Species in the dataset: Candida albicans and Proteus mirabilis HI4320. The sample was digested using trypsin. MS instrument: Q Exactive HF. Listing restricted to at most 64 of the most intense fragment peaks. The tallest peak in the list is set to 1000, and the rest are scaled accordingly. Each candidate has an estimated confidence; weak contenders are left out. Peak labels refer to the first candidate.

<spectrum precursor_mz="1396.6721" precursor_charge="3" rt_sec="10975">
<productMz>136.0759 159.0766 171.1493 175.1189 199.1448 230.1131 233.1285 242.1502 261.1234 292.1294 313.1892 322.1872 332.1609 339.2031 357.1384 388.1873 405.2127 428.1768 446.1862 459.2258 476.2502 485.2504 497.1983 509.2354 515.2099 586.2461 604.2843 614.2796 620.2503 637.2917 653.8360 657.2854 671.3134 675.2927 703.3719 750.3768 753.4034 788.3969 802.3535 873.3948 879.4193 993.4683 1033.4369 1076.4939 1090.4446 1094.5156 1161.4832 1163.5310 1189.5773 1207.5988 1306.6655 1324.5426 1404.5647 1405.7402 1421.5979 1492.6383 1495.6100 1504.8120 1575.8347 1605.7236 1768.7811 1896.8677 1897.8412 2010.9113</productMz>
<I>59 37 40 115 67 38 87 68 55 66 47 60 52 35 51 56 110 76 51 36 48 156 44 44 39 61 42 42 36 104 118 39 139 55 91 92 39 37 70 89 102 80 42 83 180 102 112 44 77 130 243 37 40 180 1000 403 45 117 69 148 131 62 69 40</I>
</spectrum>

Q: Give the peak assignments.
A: 175.12 y1; 322.19 y2; 485.25 y3; 671.31 y5; 802.35 y6; 873.39 y7; 1033.44 y8; 1090.44 y9; 1161.48 y10; 1324.54 y11; 1421.60 y12; 1492.64 y13; 1605.72 y14; 1768.78 y15; 1076.49 y19^2+; 509.24 b4; 637.29 b6; 750.38 b7; 879.42 b8; 993.47 b9; 1094.52 b10; 1207.60 b11; 1306.67 b12; 653.84 b12^2+; 1405.74 b13; 703.37 b13^2+; 1504.81 b14; 1575.83 b15; 1404.56 y12-NH3; 1189.58 b11-H2O; 159.08 int AS; 171.15 int VV-CO; 199.14 int VV; 230.11 int ASA; 233.13 int PY-CO; 242.15 int LQ; 261.12 int PY; 292.13 int QY; 313.19 int ALQ; 332.16 int APY; 405.21 int LQY; 476.25 int ALQY; 620.25 int PYAGC(cam)A; 136.08 Imm-Y

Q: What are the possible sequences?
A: LEEHGALENTIVVVASASESAALQYLAPYAGC(cam)AMGEYFR (99%)

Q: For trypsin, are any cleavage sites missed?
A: No missed cleavages.